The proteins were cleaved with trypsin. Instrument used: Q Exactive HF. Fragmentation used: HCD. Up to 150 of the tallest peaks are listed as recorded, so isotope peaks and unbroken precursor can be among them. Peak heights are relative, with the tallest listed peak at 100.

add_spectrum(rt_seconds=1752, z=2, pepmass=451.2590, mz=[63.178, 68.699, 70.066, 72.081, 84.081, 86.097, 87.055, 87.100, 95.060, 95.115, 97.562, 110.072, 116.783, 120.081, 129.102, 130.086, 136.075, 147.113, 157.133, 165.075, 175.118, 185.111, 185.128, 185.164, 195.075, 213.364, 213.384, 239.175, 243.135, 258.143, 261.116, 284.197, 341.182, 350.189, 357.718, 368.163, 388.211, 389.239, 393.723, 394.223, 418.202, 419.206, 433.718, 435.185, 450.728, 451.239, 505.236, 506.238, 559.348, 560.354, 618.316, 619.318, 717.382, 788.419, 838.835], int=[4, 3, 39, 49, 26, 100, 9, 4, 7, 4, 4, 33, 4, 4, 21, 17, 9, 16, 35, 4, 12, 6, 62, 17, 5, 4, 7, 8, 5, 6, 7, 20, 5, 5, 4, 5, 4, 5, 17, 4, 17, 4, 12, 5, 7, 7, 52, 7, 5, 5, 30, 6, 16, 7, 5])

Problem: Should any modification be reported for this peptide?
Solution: None.

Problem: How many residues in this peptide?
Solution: It has 9 residues.

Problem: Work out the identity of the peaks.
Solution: y1 +R (175.118); y4 +GGE (418.202); y5 +S (505.236); y6 +L (618.316); y7 +V (717.382); y8 +A (788.419); b2 +IA (185.128); b3 +V (284.197); y7-H2O²⁺ (350.189); a2 (157.133); internal-LSG (258.143); V immonium (72.081); L/I immonium (86.097); L/I immonium isotope (87.100); y4 isotope (419.206); y5 isotope (506.238); y6 isotope (619.318)

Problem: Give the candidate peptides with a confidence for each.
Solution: IAVLSGGER
How sure: 0.99

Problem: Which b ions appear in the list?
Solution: b2 and b3.

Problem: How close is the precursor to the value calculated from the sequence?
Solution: m/z calculated: 451.2587. Resulting error: +0.6 ppm.

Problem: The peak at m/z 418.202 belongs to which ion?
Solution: It is y4 at m/z 418.202: the last 4 residues (GGER), charge 1+.

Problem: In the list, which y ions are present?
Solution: y1, y4, y5, y6, y7 and y8.